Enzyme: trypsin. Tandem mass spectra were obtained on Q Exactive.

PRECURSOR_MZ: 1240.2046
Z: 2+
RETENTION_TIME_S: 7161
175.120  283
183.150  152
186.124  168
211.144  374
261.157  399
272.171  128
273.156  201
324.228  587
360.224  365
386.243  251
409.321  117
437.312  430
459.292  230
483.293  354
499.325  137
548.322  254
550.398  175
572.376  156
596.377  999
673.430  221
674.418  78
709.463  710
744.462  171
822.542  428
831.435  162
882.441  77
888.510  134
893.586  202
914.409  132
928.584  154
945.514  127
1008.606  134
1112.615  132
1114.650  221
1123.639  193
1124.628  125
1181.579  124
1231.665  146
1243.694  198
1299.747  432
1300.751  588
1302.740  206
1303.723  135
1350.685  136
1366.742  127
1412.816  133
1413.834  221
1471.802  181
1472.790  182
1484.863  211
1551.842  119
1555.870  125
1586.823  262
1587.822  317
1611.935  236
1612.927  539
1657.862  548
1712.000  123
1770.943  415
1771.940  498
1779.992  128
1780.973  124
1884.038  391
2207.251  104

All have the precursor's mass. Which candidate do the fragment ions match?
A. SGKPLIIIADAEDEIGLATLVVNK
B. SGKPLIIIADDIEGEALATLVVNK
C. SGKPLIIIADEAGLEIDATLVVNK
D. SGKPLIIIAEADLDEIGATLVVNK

SGKPLIIIADDIEGEALATLVVNK, choice B. The b and y ion matches total 19 for A, 24 for B, 19 for C and 17 for D.

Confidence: very strong, 99%
What each peak is: {"int(PL-CO)": 183.150, "int(GK)": 186.124, "int(PL)": 211.144, "y2": 261.157, "b3": 273.156, "int(PLI)": 324.228, "y3": 360.224, "int(PLII)": 437.312, "y4": 459.292, "b5": 483.293, "int(PLIII)": 550.398, "y5": 572.376, "b6": 596.377, "y6": 673.430, "b7": 709.463, "y7": 744.462, "b8": 822.542, "b9": 893.586, "y9": 928.584, "b19-H2O²⁺": 945.514, "b10": 1008.606, "y11": 1114.650, "b11": 1123.639, "y12": 1243.694, "y14": 1471.802, "b15": 1551.842, "y15": 1586.823, "y15 isotope": 1587.822, "y16": 1657.862, "y17": 1770.943, "y17 isotope": 1771.940, "y18": 1884.038, "y21": 2207.251}